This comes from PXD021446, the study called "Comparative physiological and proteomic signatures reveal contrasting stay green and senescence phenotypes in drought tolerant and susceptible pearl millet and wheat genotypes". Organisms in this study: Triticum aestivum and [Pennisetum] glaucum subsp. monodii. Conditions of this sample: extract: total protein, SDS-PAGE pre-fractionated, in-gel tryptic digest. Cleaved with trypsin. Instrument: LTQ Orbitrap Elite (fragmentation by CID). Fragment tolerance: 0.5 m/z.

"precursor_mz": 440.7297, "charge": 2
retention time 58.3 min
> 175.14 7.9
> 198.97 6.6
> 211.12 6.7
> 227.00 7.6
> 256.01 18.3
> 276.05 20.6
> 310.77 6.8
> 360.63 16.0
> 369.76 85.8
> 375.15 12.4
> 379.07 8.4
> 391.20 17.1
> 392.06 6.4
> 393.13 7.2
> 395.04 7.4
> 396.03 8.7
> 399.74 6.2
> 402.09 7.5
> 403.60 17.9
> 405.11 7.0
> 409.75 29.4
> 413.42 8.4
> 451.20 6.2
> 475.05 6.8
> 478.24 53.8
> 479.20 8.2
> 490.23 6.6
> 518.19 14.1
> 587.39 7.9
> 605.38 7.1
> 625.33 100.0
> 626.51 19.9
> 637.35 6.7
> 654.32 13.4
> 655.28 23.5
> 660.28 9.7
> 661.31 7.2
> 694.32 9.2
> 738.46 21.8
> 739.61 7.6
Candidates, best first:
  AAIFSDTR, probability 0.99
Formula: C38H61N11O13 | Cleavages seen: 6 of 7 | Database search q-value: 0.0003 | Measured neutral mass: 879.445 Da
Assignments: y1 (175.14), y2 (276.05), y6^2 (369.76), y3 (391.20), y3 13C (392.06), y4 (478.24), y4 13C (479.20), b5 (490.23), b6-H2O (587.39), b6 (605.38), y5 (625.33), y5 13C (626.51), y6 (738.46), y6 13C (739.61)